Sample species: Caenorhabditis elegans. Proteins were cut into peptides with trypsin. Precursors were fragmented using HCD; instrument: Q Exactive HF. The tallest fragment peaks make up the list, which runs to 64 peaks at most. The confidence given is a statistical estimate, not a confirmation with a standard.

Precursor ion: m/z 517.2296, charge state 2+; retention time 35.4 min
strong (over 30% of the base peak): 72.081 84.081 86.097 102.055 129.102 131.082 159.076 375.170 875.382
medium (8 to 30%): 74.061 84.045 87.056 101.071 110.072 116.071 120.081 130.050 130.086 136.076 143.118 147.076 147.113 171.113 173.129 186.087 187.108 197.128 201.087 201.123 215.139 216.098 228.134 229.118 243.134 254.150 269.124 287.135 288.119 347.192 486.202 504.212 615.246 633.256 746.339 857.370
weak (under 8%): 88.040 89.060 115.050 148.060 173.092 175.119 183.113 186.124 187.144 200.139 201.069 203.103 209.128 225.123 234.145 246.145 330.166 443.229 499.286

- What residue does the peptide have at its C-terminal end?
  Lysine [K].

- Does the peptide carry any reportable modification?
  Yes. Reportable: N-ethylmaleimide on C7.

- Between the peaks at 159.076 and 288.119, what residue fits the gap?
  A difference of 129.043 is observed; it matches glutamate (E), residue mass 129.043.

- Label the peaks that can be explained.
  131.082 a2+; 86.097 immonium L/I; 159.076 b2+; 84.081 immonium K-NH3; 129.102 y1-H2O+; 102.055 immonium E; 875.382 y6+; 375.170 y2+; 746.339 y5+; 84.045 immonium E-H2O; 633.256 y4+; 288.119 b3+; 147.113 y1+; 215.139 int. EL-CO; 486.202 y3-H2O+; 857.370 y6-H2O+; 504.212 y3+; 243.134 int. EL; 615.246 y4-H2O+; 130.086 y1-NH3+; 201.087 int. AE; 173.092 int. AE-CO; 225.123 int. EL-H2O

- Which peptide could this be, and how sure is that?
  SAELEEC[Nethylmaleimide]K
Probability: 99%

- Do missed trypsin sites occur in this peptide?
  None present.

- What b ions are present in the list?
  b2 and b3.

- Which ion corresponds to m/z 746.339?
  m/z 746.339 is identified as y5+, representing the last 5 residues (LEECK), charge 1+.

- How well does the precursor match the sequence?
  Calculated m/z: 517.2290; error: +1.2 ppm.